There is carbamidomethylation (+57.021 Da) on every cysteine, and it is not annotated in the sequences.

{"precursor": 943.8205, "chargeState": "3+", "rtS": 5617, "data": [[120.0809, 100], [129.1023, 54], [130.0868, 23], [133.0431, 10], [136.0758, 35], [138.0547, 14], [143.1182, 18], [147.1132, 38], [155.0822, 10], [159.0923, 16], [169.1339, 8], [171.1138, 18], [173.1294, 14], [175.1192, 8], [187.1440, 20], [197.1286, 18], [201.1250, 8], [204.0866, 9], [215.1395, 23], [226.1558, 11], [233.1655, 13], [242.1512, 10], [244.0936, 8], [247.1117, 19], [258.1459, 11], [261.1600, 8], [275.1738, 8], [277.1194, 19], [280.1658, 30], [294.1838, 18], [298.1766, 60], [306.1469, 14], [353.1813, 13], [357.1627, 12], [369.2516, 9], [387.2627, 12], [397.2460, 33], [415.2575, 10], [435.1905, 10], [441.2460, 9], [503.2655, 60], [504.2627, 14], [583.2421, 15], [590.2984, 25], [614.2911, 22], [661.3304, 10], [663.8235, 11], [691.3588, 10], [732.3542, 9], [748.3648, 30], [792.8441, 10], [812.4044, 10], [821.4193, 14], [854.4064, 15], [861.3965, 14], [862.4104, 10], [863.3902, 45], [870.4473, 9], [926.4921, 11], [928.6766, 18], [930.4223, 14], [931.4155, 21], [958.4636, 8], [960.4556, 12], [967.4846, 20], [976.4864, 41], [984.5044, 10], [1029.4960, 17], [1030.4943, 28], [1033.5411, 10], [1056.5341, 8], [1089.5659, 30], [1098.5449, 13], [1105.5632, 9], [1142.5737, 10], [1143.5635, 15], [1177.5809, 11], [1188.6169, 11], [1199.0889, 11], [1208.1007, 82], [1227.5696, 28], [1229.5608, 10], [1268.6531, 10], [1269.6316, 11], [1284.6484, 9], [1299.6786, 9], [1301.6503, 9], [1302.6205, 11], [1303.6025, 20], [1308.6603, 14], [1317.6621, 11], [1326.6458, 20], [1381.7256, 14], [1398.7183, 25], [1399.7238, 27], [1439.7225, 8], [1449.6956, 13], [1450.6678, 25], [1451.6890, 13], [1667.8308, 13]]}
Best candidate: LTTVPEENREVIMQ[Deamidated]VLLDSASPMQK, probability 95%
Formula: C121H205N31O42S2 | Measured neutral mass: 2828.440 Da | Order not shown by the fragments: L1-T2, T3-V4, P5-V11, P22-M23
Fragment assignments: y1 (147.11), y2 (275.17), y4 (503.27), y5 (590.30), y6 (661.33), y7 (748.36), y8 (863.39), y9 (976.49), y10 (1089.57), y11 (1188.62), y12 (1317.66), y21(2+) (1208.10), b2 (215.14), b4 (415.26), b11 (1268.65), b12 (1381.73), b12(2+) (691.36), b14(2+) (821.42), y1-H2O (129.10), y1-NH3 (130.09), y2-NH3 (258.15), y9-H2O (958.46), y12-H2O (1299.68), y21-H2O(2+) (1199.09), b2-H2O (197.13), b3-H2O (298.18), b4-H2O (397.25), b14-H2O(2+) (812.40), b23-NH3(2+) (1269.63), a2 (187.14), a4 (387.26), int. PMQ (357.16)

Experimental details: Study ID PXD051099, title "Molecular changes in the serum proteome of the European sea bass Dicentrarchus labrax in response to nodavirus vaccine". The sample was sourced from Dicentrarchus labrax. The peptides come from proteins digested with trypsin. Tandem mass spectra were obtained on Orbitrap Exploris 480.